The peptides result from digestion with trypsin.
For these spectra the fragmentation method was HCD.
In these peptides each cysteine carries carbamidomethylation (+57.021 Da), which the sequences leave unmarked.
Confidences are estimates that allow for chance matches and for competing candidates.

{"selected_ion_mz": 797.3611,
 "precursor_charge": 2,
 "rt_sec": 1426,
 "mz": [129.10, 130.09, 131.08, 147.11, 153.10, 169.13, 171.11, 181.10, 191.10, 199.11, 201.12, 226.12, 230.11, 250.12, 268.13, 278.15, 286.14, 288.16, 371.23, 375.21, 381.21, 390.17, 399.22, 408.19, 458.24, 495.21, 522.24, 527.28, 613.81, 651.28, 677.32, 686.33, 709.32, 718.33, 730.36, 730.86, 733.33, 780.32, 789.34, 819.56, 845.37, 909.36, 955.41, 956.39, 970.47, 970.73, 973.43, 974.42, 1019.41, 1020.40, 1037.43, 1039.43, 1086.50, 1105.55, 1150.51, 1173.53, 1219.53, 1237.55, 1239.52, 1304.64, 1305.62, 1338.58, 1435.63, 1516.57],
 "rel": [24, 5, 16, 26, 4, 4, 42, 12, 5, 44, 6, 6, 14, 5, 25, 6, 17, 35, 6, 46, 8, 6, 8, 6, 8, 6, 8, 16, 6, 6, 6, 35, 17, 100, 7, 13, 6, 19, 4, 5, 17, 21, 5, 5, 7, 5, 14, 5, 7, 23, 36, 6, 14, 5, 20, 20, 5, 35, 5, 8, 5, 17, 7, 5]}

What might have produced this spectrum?
SAPTSLQEEEM[Oxidation]PMK
Confidence: secure, 99%

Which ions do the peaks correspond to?
129.10 is y1-H2O, 130.09 is y1-NH3, 131.08 is a2, 147.11 is y1, 171.11 is internal PT-CO, 181.10 is internal PT-H2O, 199.11 is internal PT, 201.12 is internal SL, 268.13 is internal PTS-H2O, 278.15 is y2, 286.14 is internal PTS, 375.21 is y3, 399.22 is internal PTSL, 458.24 is y4-CH4SO, 522.24 is y4, 527.28 is internal PTSLQ, 651.28 is y5, 686.33 is y12-CH4SO 2+, 709.32 is y12-H2O 2+, 718.33 is y12 2+, 780.32 is y6, 845.37 is y7-CH4SO, 909.36 is y7, 973.43 is y8-CH4SO, 1019.41 is y8-H2O, 1020.40 is y8-NH3, 1037.43 is y8, 1150.51 is y9, 1219.53 is b11, 1237.55 is y10, 1338.58 is y11, 1435.63 is y12

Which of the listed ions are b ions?
b11.

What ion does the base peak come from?
The peak at m/z 718.33 is the ion y12 2+, which here means the last 12 residues (PTSLQEEEMPMK), charge 2+.